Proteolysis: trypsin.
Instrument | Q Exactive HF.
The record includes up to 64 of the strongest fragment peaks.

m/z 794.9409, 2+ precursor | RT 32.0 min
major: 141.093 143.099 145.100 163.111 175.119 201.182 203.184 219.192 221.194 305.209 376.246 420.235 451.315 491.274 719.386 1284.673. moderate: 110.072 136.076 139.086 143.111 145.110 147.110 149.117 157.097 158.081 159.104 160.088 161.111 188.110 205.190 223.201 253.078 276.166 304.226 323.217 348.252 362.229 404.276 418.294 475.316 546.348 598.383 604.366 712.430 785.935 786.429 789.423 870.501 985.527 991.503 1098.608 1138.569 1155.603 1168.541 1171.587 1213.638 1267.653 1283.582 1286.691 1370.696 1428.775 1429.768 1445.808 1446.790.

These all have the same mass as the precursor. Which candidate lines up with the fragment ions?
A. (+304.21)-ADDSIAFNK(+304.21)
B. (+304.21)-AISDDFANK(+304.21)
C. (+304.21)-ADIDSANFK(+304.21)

It's C: (+304.21)-ADIDSANFK(+304.21). The b and y ions that match come to 7 for A, 4 for B and 13 for C.

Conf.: almost certain
Peak assignments: 451.315 -> y1, 598.383 -> y2, 712.430 -> y3, 870.501 -> y5, 985.527 -> y6, 1098.608 -> y7, 1213.638 -> y8, 376.246 -> b1, 491.274 -> b2, 604.366 -> b3, 719.386 -> b4, 991.503 -> b7, 1138.569 -> b8, 348.252 -> a1, 785.935 -> parent-H2O^2+, 786.429 -> parent-NH3^2+